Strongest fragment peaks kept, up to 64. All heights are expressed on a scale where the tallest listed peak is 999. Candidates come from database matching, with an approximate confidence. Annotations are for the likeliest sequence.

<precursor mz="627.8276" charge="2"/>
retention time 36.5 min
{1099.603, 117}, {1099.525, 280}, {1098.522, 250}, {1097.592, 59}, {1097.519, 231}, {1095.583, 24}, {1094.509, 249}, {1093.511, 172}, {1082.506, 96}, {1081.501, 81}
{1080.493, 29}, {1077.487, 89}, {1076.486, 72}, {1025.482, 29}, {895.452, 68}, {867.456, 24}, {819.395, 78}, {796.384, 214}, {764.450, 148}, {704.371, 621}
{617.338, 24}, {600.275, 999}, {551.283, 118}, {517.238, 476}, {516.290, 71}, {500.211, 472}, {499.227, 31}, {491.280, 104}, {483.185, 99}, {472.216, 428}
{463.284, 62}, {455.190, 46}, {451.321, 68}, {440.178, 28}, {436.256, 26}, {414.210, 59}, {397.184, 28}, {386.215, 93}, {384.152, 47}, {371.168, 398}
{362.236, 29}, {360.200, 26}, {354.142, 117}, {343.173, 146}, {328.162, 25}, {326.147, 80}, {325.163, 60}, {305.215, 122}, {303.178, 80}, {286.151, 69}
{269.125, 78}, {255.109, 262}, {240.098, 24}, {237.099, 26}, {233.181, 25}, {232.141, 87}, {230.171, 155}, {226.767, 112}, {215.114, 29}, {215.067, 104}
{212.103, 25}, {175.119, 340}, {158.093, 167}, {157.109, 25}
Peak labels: 175.119: y(1)+ +R, 232.141: y(2)+ +G, 360.200: y(3)+ +Q, 516.290: y(5)+ +GV, 617.338: y(6)+ +T, 704.371: y(7)+ +S, 819.395: y(8)+ +D, 436.256: b(1)+ +[TMTpro]-M, 551.283: b(2)+ +D, 796.384: b(5)+ +STG, 895.452: b(6)+ +V, 157.109: y(1)-H2O+, 158.093: y(1)-NH3+, 215.114: y(2)-NH3+, 343.173: y(3)-NH3+, 867.456: a(6)+, 305.215: whole tag
Likeliest peptide: [TMTpro]-MDSTGVQGR, probability 99%
Chemical formula: C44[13C]7H88N14[15N]2O18S
Monoisotopic mass: 1253.6359 Da
Error: +3.8 ppm
Bonds covered: 8 of 8
Source protein: Adenylate cyclase type 1 (Adcy1, A0ABK0LB28)
Species: Rattus norvegicus
Residues the ladder does not order: none

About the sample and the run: The sample analysed here came from Rattus norvegicus. Digest: trypsin. Instrument: Orbitrap Fusion; fragmentation: HCD.